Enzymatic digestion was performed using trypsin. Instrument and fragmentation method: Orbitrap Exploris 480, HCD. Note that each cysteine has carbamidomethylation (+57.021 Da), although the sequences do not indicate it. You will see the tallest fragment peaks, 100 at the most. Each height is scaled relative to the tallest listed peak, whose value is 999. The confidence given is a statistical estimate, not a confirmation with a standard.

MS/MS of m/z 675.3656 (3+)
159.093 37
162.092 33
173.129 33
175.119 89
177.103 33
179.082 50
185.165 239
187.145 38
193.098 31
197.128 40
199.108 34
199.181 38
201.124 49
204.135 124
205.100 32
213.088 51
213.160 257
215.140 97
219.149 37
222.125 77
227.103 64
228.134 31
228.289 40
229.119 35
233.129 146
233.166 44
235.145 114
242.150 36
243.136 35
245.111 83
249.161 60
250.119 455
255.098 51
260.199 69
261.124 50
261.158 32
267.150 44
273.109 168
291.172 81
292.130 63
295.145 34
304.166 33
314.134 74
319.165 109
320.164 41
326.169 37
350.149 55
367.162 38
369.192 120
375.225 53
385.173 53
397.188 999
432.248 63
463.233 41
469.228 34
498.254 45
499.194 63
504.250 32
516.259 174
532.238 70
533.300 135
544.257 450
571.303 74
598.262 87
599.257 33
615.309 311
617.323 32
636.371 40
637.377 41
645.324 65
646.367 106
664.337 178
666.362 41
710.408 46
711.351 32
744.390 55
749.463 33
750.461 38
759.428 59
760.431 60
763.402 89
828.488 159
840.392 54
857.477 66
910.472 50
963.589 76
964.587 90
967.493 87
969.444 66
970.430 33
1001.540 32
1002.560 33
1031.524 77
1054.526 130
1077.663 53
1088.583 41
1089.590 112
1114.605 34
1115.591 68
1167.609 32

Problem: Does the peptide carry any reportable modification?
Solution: No modification to report.

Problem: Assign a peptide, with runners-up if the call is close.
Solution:
1. VLLPDTAFISGFVMTLDGK - 99%

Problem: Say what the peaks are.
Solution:
185.165 → a2
204.135 → y2
213.160 → b2
267.150 → y5²⁺
292.130 → internal SGF
304.166 → internal GFV
314.134 → internal PDT
319.165 → y3
320.164 → internal TAF
326.169 → internal LPD
385.173 → internal PDTA
432.248 → y4
532.238 → internal PDTAF
533.300 → y5
645.324 → internal PDTAFI
664.337 → y6
710.408 → b7
763.402 → y7
857.477 → b8
910.472 → y8
967.493 → y9
1054.526 → y10
1114.605 → b11
1167.609 → y11